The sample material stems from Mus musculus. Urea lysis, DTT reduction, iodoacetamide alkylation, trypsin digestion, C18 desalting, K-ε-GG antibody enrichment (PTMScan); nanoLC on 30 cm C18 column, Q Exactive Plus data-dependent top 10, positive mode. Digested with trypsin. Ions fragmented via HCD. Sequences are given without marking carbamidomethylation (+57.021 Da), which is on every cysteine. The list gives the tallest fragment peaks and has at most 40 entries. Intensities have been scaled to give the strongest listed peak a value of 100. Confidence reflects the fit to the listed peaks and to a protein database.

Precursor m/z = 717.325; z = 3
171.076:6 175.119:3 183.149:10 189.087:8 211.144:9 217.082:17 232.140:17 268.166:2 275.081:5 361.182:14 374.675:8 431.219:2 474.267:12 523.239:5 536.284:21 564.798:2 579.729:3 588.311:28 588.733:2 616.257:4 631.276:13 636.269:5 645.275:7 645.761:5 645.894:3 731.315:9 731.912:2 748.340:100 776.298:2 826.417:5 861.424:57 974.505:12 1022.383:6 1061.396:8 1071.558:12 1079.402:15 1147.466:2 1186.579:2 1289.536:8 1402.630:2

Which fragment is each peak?
ion	m/z
y1	175.119
y2	232.140
y3	361.182
y4	474.267
y5	588.311
y6	748.340
y6++	374.675
y7	861.424
y7++	431.219
y8	974.505
y9	1071.558
y9++	536.284
y10++	564.798
b2	217.082
b9	1022.383
b10	1079.402
b11++	588.733
b12	1289.536
b12++	645.275
b13	1402.630
y6-NH3	731.315
b10-H2O	1061.396
b11-H2O++	579.729
b12-H2O++	636.269
a2	189.087
internal-PL-CO	183.149
internal-PL	211.144
internal-GPL	268.166
internal-CN	275.081

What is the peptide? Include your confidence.
#1 TDSCK(+114.04)GDSGGPLICNIEGR [firm, 99%]

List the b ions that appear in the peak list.
b2, b9, b10, b11, b12 and b13.

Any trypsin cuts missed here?
No missed cleavages.

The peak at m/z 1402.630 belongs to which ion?
m/z 1402.630 = b13; the first 13 residues (TDSCKGDSGGPLI), charge 1+.

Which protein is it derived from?
Urokinase-type plasminogen activator (Plau, P06869), residues 371 to 389.